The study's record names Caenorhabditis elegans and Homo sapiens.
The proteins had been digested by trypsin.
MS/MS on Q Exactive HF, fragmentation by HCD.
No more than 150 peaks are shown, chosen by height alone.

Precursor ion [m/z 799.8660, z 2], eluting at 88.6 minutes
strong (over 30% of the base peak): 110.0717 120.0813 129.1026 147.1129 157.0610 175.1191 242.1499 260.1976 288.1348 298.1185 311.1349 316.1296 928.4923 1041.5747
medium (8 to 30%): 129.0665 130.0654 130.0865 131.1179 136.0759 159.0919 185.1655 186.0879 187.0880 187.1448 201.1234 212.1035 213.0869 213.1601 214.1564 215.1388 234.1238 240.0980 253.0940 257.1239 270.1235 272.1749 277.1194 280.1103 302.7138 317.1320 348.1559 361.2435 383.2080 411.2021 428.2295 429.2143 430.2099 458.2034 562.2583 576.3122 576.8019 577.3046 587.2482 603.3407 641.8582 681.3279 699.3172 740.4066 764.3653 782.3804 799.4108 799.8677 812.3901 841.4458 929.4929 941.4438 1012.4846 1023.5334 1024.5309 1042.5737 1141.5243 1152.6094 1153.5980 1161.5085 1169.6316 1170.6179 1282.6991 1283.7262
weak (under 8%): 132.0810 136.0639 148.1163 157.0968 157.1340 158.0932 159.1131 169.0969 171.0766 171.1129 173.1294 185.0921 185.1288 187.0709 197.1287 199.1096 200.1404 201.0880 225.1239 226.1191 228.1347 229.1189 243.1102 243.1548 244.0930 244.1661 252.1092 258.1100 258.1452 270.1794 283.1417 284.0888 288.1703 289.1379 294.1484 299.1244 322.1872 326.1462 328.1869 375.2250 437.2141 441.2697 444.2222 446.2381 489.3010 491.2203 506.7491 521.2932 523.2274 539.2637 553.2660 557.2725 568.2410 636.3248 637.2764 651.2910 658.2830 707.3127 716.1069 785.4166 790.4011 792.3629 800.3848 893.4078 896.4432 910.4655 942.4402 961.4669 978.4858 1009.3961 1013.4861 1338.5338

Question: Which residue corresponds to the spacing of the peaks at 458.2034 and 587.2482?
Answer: The separation is 129.0448, consistent with glutamate (E) at residue mass 129.0426.

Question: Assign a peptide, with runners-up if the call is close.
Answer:
#1 (-17.03)-QQAFEAELHANSDR	almost certain, 99%

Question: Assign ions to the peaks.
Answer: 110.0717 = imm. H | 120.0813 = imm. F | 158.0932 = y1-NH3+ | 175.1191 = y1+ | 212.1035 = a2+ | 240.0980 = b2+ | 283.1417 = a3+ | 311.1349 = b3+ | 322.1872 = internal-LHA | 348.1559 = internal-AFE | 430.2099 = a4+ | 458.2034 = b4+ | 491.2203 = y4+ | 506.7491 = y9++ | 562.2583 = y5+ | 587.2482 = b5+ | 658.2830 = b6+ | 699.3172 = y6+ | 799.8677 = prec++ | 941.4438 = y8+ | 942.4402 = y8+ M+1 | 1012.4846 = y9+ | 1013.4861 = y9+ M+1 | 1141.5243 = y10+
Probably co-isolated: EWIQLSTHNQTLK, charge 2, m/z 799.42; its peaks: 147.1129 = y1+ | 260.1976 = y2+ | 316.1296 = b2+ | 361.2435 = y3+ | 429.2143 = b3+ | 489.3010 = y4+ | 557.2725 = b4+ | 740.4066 = y6+ | 1041.5747 = y9+ | 1169.6316 = y10+